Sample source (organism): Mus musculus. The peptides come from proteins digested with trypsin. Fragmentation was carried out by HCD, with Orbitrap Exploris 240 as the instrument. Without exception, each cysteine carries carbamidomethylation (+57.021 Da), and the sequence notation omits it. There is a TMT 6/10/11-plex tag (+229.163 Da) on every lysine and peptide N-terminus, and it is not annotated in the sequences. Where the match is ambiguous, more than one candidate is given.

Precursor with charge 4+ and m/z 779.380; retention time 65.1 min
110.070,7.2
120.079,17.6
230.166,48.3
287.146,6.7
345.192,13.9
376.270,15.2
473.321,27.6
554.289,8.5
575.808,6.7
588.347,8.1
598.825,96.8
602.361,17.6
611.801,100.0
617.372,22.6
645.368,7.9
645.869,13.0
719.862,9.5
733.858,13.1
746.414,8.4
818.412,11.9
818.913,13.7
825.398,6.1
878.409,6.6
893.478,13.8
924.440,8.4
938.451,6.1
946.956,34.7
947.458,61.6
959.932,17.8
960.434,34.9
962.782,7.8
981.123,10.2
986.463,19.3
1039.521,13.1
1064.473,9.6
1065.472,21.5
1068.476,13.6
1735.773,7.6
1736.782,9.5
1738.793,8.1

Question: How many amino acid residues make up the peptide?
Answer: It contains 21 residues.

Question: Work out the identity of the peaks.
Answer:
ion	m/z
y1	376.270
y2	473.321
y4	617.372
y5	746.414
y6	893.478
y8++	598.825
y14++	946.956
b1	345.192
b6++	554.289
b7++	611.801
b9++	733.858
b13++	959.932
y14-NH3++	938.451
imm. F	120.079
tag ion	230.166
y14++ isotope	947.458
b13++ isotope	960.434

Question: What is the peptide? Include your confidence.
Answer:
1. DASCSKDPFYSSDFRFEGSPK (confident, 99%)

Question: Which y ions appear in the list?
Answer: y1, y2, y4, y5, y6, y8 and y14.

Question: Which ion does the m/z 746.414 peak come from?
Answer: The signal at m/z 746.414 corresponds to y5, namely the last 5 residues (EGSPK), charge 1+.